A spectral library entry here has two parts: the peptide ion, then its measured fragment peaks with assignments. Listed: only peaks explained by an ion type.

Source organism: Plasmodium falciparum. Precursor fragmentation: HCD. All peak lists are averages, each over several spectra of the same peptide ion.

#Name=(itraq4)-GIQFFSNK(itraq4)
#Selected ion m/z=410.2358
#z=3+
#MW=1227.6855
101.072   5 imm Q
145.110   36 intact tag
174.136   4 a1
202.132   24 b1
287.223   17 a2
291.217   100 y1
315.218   33 b2
388.235   8 y2-NH3
405.262   13 y2
415.283   12 a3
425.266   3 b3-H2O
443.278   58 b3
474.284   2 y3-H2O
475.267   3 y3-NH3
492.295   28 y3
562.353   8 a4
590.348   8 b4
639.364   3 y4
Match confidence: confident

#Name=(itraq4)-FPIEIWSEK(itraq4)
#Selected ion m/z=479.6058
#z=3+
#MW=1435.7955
102.055   9 imm E
145.109   29 intact tag
159.092   100 imm W
183.150   9 int. PI-CO
211.145   8 int. PI
215.140   3 int. IE-CO
243.135   4 int. IE
264.184   7 a1
291.216   96 y1
292.179   32 b1
338.677   8 y4-NH3++
340.189   22 int. PIE
389.234   3 b2
402.249   14 y2-H2O
420.260   21 y2
453.274   4 int. PIEI
474.322   5 a3
489.282   5 y3-H2O
502.317   24 b3
507.293   67 y3
603.367   5 a4
631.361   49 b4
693.373   16 y4
744.446   8 b5
Match confidence: confident

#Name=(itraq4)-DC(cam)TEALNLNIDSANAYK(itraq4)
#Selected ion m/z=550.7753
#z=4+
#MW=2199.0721
102.055   7 imm E
136.077   27 imm Y
145.109   9 intact tag
158.093   5 int. AN-CO
186.089   5 int. AN
200.141   24 int. LN-CO
201.125   4 int. ID-CO
203.068   3 int. DS
228.136   28 int. LN
229.120   4 int. ID
260.138   5 b1
291.217   100 y1
342.180   5 int. NLN
343.163   4 int. NID
420.169   6 b2
454.281   54 y2
503.208   6 b3-H2O
521.218   8 b3
525.319   19 y3
622.268   3 a4
622.336   5 y4-NH3
632.251   3 b4-H2O
639.364   12 y4
650.263   33 b4
703.290   3 b5-H2O
710.402   3 y5
721.300   47 b5
797.434   5 y6
834.385   12 b6
895.437   3 y7-NH3
912.461   7 y7
948.429   13 b7
Match confidence: confident

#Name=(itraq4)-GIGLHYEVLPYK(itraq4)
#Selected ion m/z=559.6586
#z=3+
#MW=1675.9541
102.055   7 imm E
110.072   82 imm H
136.076   53 imm Y
145.109   38 intact tag
291.217   100 y1
293.115   6 int. YE
311.695   31 b5++
372.239   11 b3
393.228   10 b6++
454.282   13 y2
457.329   6 a4
457.750   29 b7++
485.324   24 b4
507.286   7 b8++
551.335   29 y3
622.384   7 b5
Match confidence: confident